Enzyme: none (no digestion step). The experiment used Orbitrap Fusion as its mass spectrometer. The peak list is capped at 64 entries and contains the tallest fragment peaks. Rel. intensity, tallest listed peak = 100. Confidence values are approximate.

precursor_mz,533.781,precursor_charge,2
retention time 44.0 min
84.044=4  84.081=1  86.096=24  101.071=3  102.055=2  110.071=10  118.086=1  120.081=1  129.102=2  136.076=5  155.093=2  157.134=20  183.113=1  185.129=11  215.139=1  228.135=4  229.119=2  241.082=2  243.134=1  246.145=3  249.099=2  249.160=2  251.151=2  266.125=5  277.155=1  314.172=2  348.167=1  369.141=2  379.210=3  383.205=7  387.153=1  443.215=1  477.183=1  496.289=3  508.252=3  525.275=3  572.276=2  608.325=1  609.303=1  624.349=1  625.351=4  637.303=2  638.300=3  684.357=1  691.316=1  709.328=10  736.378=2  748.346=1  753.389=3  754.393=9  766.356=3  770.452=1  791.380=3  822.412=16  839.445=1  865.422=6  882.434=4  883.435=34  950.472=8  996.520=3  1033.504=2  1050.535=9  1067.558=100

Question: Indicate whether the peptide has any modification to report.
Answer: No.

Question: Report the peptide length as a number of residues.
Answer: Residue count: 9.

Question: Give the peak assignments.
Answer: y1 +V = 118.086, y2 +Q = 246.145, y3 +H = 383.205, y4 +L = 496.289, y5 +Q = 624.349, y6 +E = 753.389, y7 +E = 882.434, b2 +AL = 185.129, b3 +E = 314.172, b4 +E = 443.215, b6 +QL = 684.357, y2-H2O = 228.135, y2-NH3 = 229.119, a2 = 157.134, internal EEQ-H2O = 369.141, internal QLH = 379.210, internal EEQ = 387.153, internal EQLH = 508.252, Imm-E-H2O = 84.044, Imm-L/I = 86.096, Imm-Q = 101.071, Imm-E = 102.055, Imm-H = 110.071

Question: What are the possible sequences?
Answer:
- ALEEQLHQV [confident, 99%]

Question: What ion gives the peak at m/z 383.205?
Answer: The peak at m/z 383.205 is the ion y3, which here means the last 3 residues (HQV), charge 1+.

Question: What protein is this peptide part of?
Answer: Keratin, type I cytoskeletal 25 (KRT25, Q7Z3Z0), residues 347 to 355 (not unique: other genes encoding it, 2).